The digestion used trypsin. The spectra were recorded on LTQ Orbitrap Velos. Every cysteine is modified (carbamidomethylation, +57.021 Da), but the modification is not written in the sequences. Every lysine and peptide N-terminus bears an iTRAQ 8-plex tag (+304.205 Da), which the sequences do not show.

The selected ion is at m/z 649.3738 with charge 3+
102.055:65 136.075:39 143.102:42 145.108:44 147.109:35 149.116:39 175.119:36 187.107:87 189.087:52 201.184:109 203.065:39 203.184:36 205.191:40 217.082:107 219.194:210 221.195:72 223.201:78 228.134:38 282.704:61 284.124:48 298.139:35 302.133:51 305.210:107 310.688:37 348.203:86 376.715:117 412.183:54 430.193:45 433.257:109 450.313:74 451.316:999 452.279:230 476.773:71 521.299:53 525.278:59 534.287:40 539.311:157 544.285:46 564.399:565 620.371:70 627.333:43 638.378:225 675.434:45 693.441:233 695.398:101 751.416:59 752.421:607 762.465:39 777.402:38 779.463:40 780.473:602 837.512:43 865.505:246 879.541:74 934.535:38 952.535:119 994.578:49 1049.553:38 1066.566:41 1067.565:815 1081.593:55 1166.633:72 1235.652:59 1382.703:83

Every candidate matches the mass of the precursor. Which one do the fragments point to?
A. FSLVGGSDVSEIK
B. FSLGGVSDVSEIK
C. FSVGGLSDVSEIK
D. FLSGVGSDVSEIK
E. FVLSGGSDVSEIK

C.

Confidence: secure
Fragment matches: y1 451.32; b8 1067.57; b5 752.42; y4 780.47; y2 564.40; b6 865.51; y3 693.44; b1 452.28; b3 638.38; b2 539.31; b7 952.54; tag ion 305.21; internal SE 217.08; b4 695.40; internal SV 187.11; b11 1382.70; y5 879.54; b9 1166.63; b3-H2O 620.37; imm. E 102.06; y2++ 282.70; b10-H2O 1235.65; y7 1081.59; b2-H2O 521.30; internal SE-CO 189.09; internal SDV 302.13; internal SDV-H2O 284.12; y3-H2O 675.43; a6 837.51; y4-H2O 762.47; internal SD 203.07; internal GGL 228.13; b8-H2O 1049.55